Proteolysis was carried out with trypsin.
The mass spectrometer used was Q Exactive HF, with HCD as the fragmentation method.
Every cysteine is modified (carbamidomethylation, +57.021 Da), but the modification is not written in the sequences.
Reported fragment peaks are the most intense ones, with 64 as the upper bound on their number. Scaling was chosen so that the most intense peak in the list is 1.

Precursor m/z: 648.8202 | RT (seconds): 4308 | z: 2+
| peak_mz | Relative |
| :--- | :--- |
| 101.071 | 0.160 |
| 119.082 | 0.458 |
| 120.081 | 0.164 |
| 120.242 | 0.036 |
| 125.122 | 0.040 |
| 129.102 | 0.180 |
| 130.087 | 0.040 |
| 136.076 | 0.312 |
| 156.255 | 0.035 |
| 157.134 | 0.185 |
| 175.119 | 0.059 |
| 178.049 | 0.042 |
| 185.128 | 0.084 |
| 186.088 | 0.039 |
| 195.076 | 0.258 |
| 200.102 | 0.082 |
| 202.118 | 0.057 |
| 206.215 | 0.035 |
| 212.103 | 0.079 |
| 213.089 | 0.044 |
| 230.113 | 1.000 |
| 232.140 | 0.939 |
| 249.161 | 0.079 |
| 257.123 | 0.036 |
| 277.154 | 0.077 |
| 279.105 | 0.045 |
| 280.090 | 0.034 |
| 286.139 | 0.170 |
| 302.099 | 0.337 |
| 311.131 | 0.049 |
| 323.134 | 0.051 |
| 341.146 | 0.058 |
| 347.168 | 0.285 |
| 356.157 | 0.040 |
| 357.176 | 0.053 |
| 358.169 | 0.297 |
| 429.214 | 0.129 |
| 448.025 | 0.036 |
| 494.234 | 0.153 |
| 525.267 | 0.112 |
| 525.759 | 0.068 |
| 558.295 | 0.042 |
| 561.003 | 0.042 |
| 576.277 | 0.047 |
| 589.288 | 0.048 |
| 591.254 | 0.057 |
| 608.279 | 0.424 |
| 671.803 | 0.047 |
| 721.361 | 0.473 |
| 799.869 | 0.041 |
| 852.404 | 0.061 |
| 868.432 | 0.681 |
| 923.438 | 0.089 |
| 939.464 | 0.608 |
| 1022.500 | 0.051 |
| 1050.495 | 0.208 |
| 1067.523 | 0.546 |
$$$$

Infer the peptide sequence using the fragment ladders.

Precursor at m/z 648.8202 and 2+, hence neutral mass 1295.626 Da.

The y ions, taken from the C-terminus, build up from water plus a proton (19.018):
y1 175.119: +156.101 = R
y2 232.140: +57.021 = G
y3 347.168: +115.028 = tentatively D
y4 494.234: +147.066 = F
y5 608.279: +114.045 = N
y6 721.361: +113.082 = L/I
y7 868.432: +147.071 = F
y8 939.464: +71.032 = A
y9 1067.523: +128.059 = Q
End of the y ladder to MH+: 229.11 = a gap that could be Q + T

Here is the b series, read from the N-terminus and starting from a proton (1.007):
b2 230.113: +229.106 = a gap that could be Q + T
b3 358.169: +128.056 = Q
b4 429.214: +71.045 = A
b5 576.277: +147.063 = F

Putting the steps together: {229.106}QAFLNF{115.028}GR. This is not a full sequence. Each L may be isoleucine.

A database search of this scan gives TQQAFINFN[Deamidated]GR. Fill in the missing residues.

229.106 = TQ (calculated 229.106)
115.028 = N[Deamidated] (calculated 115.027)
Calculated mass 1295.626 Da; observed 1295.626 Da.

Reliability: 99%
Marked peaks:
- y1, 175.119
- y2, 232.140
- y3, 347.168
- y4, 494.234
- y5, 608.279
- y6, 721.361
- y7, 868.432
- y8, 939.464
- y9, 1067.523
- b2, 230.113
- b3, 358.169
- b4, 429.214
- b5, 576.277
- y5-NH3, 591.254
- y9-NH3, 1050.495
- y9-NH3++, 525.759
- b2-H2O, 212.103
- b2-NH3, 213.089
- b3-NH3, 341.146
- a2, 202.118
- int(QA), 200.102
- int(QQ), 257.123
- imm. Q, 101.071
- imm. F, 120.081